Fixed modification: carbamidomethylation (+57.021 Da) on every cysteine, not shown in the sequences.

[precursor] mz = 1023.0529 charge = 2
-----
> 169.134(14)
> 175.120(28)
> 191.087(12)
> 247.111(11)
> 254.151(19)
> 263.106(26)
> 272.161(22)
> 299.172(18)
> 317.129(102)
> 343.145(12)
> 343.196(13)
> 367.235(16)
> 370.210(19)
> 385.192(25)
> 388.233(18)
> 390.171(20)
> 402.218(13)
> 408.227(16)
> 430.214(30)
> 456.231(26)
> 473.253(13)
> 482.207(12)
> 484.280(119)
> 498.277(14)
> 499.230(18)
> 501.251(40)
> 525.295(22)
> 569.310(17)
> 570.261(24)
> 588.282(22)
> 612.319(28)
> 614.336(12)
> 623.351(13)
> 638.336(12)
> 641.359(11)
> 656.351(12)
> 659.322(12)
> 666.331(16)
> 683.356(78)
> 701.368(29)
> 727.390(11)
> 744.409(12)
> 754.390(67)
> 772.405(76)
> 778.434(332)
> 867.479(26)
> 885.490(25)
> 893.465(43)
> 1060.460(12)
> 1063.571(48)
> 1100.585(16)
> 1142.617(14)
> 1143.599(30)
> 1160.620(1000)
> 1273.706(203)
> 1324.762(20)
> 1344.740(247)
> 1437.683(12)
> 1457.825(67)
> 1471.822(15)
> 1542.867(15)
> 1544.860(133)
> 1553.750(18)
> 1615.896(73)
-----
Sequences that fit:
1. MGQLASLALPGLDGPVHAAAR [0.99]
Mods: none | Molecular formula: C89H149N27O26S | Error: +1.2 ppm | Share of listed intensity explained: 82% | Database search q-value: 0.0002 | Precursor neutral mass: 2044.091 Da | Order not shown by the fragments: M1-Q3, G11-L12, G14-V16
Peaks accounted for:
175.12  y1
254.15  internal GPV
272.16  internal LAS
299.17  internal GQL
317.13  b3
343.20  internal ASLA
370.21  internal GQLA
388.23  y4
402.22  a4
430.21  b4
473.25  a5
501.25  b5
525.30  y5
588.28  b6
683.36  b7-H2O
701.37  b7
744.41  a8
754.39  b8-H2O
772.41  b8
778.43  y8
867.48  b9-H2O
885.49  b9
893.47  y9
1063.57  y11
1142.62  y12-H2O
1143.60  y12-NH3
1160.62  y12
1273.71  y13
1344.74  y14
1457.83  y15
1544.86  y16
1615.90  y17

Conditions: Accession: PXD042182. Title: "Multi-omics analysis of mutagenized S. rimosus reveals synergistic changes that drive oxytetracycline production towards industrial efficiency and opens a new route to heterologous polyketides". Sample origin: Streptomyces rimosus subsp. rimosus. Recorded for this sample: material: cells. The digest was prepared with trypsin. Acquired on Q Exactive HF. The peak lists were processed by MaxQuant, which moves fragments of known charge to their 1+ m/z.